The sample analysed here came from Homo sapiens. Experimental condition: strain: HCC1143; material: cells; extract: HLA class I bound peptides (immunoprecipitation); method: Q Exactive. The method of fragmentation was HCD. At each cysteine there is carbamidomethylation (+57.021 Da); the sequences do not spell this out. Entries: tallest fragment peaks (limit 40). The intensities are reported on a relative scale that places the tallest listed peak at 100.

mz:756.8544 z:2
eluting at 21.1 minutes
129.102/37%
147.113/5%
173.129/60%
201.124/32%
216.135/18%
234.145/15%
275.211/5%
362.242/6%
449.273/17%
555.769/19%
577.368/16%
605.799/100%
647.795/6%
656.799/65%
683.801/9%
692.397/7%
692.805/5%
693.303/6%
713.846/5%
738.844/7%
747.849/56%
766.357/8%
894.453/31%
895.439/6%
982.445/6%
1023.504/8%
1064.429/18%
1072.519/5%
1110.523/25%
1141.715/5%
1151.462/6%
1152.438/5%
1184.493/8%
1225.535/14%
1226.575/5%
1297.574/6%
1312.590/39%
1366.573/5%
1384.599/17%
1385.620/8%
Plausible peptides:
- SLSDSESDDSKSKK: 98%
Mods: none | Chemical formula: C59H101N17O29 | Calculated mass: 1511.6951 Da | Mass error: -0.6 ppm | Matched intensity: 65% | Species: Homo sapiens | Precursor neutral mass: 1511.694 Da | Residues whose order the peaks leave open: S1-L2, S7-D8, S10-K11
Labelled peaks:
129.102/37% [y1-H2O+]
147.113/5% [y1+]
173.129/60% [a2+]
201.124/32% [b2+]
216.135/18% [internal-SK]
234.145/15% [unassigned]
275.211/5% [y2+]
362.242/6% [y3+]
449.273/17% [unassigned]
555.769/19% [y10++]
577.368/16% [y5+]
605.799/100% [unassigned]
647.795/6% [y12-H2O++]
656.799/65% [y12++]
683.801/9% [b13++]
692.397/7% [y6+]
692.805/5% [unassigned]
693.303/6% [unassigned]
713.846/5% [unassigned]
738.844/7% [unassigned]
747.849/56% [p-H2O++]
766.357/8% [unassigned]
894.453/31% [y8+]
895.439/6% [unassigned]
982.445/6% [unassigned]
1023.504/8% [y9+]
1064.429/18% [unassigned]
1072.519/5% [unassigned]
1110.523/25% [y10+]
1141.715/5% [unassigned]
1151.462/6% [b11+]
1152.438/5% [unassigned]
1184.493/8% [unassigned]
1225.535/14% [y11+]
1226.575/5% [unassigned]
1297.574/6% [unassigned]
1312.590/39% [y12+]
1366.573/5% [b13+]
1384.599/17% [unassigned]
1385.620/8% [unassigned]